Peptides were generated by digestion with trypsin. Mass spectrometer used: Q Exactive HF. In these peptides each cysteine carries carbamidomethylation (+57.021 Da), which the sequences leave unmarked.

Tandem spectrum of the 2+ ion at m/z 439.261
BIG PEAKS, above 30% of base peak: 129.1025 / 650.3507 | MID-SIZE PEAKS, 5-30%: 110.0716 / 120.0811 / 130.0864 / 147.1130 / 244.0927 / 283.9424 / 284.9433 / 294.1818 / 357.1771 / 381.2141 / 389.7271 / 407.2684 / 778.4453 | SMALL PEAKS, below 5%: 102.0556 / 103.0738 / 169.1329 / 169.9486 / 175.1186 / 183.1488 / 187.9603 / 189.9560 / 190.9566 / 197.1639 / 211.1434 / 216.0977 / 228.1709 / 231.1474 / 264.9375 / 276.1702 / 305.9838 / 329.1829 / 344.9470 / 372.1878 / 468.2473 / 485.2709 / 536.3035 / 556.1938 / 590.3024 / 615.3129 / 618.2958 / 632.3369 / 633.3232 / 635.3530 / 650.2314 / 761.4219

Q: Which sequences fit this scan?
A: VKNELFK (prob. 0.99)

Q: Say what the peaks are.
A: 102.0556 is Imm-E; 120.0811 is Imm-F; 129.1025 is y1-H2O; 130.0864 is y1-NH3; 147.1130 is y1; 211.1434 is b2-NH3; 216.0977 is int NE-CO; 228.1709 is b2; 244.0927 is int NE; 276.1702 is y2-H2O; 294.1818 is y2; 357.1771 is int NEL; 372.1878 is int KNE; 381.2141 is y6-NH3^2; 389.7271 is y6^2; 407.2684 is y3; 485.2709 is int KNEL; 536.3035 is y4; 632.3369 is y5-H2O; 633.3232 is y5-NH3; 650.3507 is y5; 761.4219 is y6-NH3; 778.4453 is y6

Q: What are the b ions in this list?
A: b2.

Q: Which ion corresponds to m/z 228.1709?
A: Assignment for m/z 228.1709: b2, i.e. the first 2 residues (VK), charge 1+.

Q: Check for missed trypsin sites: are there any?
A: The enzyme failed to cut after K2, giving a count of 1.

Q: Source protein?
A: Hydroxyacyl-coenzyme A dehydrogenase, mitochondrial (HADH, Q16836), residues 126 to 132.